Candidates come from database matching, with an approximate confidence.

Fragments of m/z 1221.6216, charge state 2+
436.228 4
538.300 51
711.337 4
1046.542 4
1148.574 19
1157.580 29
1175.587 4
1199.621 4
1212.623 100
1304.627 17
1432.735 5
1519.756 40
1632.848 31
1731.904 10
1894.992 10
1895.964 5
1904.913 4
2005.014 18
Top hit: FTAEVYVLSKEEGGRHTPFFK - 99%
Calculated mass: 2441.2379 Da | Explained intensity: 91% | Measured neutral mass: 2441.229 Da | Order taken from the database: F1-V5, G13-T17, P18-F20
Ion assignments:
436.228 4 n/a
538.300 51 y4
711.337 4 b6
1046.542 4 y9
1148.574 19 b20^2
1157.580 29 y10-H2O
1175.587 4 y10
1199.621 4 n/a
1212.623 100 precursor-H2O^2
1304.627 17 y11
1432.735 5 y12
1519.756 40 y13
1632.848 31 y14
1731.904 10 y15
1894.992 10 y16
1895.964 5 n/a
1904.913 4 b17
2005.014 18 n/a

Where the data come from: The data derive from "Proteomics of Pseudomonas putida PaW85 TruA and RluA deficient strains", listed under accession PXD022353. Sample species: Pseudomonas putida KT2440. Enzyme used for proteolysis: trypsin. Recorded on LTQ Orbitrap XL.